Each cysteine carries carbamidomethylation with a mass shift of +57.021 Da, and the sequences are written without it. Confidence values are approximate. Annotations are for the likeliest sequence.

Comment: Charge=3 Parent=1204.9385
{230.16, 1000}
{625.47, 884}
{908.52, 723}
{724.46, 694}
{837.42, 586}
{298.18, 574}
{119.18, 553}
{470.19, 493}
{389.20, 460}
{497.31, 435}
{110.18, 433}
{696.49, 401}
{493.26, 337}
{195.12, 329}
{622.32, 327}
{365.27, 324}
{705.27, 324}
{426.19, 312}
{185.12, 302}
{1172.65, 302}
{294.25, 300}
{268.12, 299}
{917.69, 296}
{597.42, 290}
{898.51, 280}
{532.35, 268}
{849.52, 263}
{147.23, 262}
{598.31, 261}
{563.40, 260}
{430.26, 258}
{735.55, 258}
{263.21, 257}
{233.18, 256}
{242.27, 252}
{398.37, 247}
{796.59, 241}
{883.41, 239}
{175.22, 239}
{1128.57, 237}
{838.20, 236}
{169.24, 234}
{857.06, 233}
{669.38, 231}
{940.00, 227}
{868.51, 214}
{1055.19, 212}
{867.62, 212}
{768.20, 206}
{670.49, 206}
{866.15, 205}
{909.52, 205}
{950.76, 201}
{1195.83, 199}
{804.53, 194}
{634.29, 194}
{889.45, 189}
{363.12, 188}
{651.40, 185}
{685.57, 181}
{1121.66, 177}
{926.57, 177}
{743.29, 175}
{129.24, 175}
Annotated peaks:
  110.18 immonium H
  147.23 y(1)
  230.16 b(2)
  294.25 y(2)
  365.27 y(3)
  398.37 b(4)
  493.26 y(4)
  622.32 y(5)
  625.47 y(11)++
  735.55 y(6)
  796.59 y(15)++
  849.52 y(7)
  857.06 b(16)++
  898.51 b(9)
  1055.19 b(20)++
  1121.66 y(10)
  1128.57 y(21)++
ID: TQPAEGDKAAQLFIQ[+0.9840]ITAHSPASQNSANIEQAFK
Match confidence: 0.50
Other candidates: TQPAEGDKAAQLFIQITAHSPASQNSANIEQAFK with an M+1 precursor (0.20); TQPAEGDKAAQ[+0.9840]LFIQITAHSPASQNSANIEQAFK (0.10)
Precursor neutral mass: 3611.794 Da

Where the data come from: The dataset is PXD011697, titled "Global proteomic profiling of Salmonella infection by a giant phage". Taxon: Salmonella phage SPN3US. The digestion used trypsin. The peptides were measured on Orbitrap Fusion Lumos. Fragment m/z values are accurate only to about 0.5.